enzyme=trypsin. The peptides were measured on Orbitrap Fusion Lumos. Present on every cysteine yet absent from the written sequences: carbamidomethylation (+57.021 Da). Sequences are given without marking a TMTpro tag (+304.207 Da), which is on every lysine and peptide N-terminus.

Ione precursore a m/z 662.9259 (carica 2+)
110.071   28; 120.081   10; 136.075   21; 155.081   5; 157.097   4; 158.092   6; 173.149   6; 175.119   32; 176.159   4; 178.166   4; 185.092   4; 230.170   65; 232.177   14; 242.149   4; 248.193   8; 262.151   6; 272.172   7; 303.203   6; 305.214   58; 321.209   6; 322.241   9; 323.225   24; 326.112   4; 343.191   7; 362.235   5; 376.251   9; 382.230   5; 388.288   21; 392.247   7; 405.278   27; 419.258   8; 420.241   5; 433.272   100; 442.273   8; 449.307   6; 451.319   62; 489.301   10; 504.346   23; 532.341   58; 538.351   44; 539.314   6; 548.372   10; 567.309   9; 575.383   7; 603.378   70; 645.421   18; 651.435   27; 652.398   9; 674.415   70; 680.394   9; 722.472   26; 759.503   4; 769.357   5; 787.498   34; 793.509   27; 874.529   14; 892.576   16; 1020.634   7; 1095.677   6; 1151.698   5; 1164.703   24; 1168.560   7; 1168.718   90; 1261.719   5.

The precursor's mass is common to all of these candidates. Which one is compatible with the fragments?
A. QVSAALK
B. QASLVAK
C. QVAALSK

C (QVAALSK). Matched fragment ions of the b and y series: 6 for A, 4 for B and 12 for C.

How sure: firm, 99%
Fragment annotation: 242.149 -> internal VAA, 305.214 -> whole tag, 405.278 -> a1, 433.272 -> b1, 451.319 -> y1, 504.346 -> a2, 532.341 -> b2, 538.351 -> y2, 575.383 -> a3, 603.378 -> b3, 651.435 -> y3, 674.415 -> b4, 722.472 -> y4, 759.503 -> a5, 787.498 -> b5, 793.509 -> y5, 874.529 -> b6, 892.576 -> y6